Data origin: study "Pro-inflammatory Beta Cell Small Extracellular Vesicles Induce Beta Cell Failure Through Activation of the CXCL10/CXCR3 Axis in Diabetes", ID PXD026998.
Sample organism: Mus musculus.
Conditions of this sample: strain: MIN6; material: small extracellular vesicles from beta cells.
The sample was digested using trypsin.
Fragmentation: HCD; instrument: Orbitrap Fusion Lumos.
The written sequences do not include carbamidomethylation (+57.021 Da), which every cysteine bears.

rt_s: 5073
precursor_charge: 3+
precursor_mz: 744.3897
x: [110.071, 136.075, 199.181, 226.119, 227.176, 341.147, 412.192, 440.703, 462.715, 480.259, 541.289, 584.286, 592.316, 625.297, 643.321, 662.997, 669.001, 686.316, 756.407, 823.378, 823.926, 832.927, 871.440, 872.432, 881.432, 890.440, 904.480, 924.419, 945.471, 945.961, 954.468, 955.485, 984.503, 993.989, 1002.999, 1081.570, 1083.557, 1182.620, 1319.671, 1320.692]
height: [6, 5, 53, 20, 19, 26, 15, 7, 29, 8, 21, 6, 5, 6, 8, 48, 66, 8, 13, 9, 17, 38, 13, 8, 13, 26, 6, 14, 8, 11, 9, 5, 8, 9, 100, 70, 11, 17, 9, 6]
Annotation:
* 480.259 = y4
* 643.321 = y5
* 756.407 = y6
* 871.440 = y7
* 1081.570 = y9
* 541.289 = y9^2
* 1182.620 = y10
* 1319.671 = y11
* 832.927 = y14^2
* 890.440 = y15^2
* 954.468 = y16^2
* 1002.999 = y17^2
* 669.001 = y17^3
* 227.176 = b2
* 823.926 = y14-H2O^2
* 881.432 = y15-H2O^2
* 945.471 = y16-H2O^2
* 945.961 = y16-NH3^2
* 993.989 = y17-H2O^2
* 199.181 = a2
* 226.119 = internal-PQ
* 341.147 = internal-PQD
* 584.286 = internal-PTFHT
* 686.316 = internal-PQDPTF
* 110.071 = Imm-H
* 136.075 = Imm-Y
Putative IDs:
- LLPQDPTFHTPLDLYAYAR [0.99]
Mods: none
Molecular formula: C105H155N25O29
Precursor error: +2.2 ppm
Explained intensity: 77%
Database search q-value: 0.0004
Organism: Mus musculus
Order not shown by the fragments: P6-F8, P11-L12, A16-R19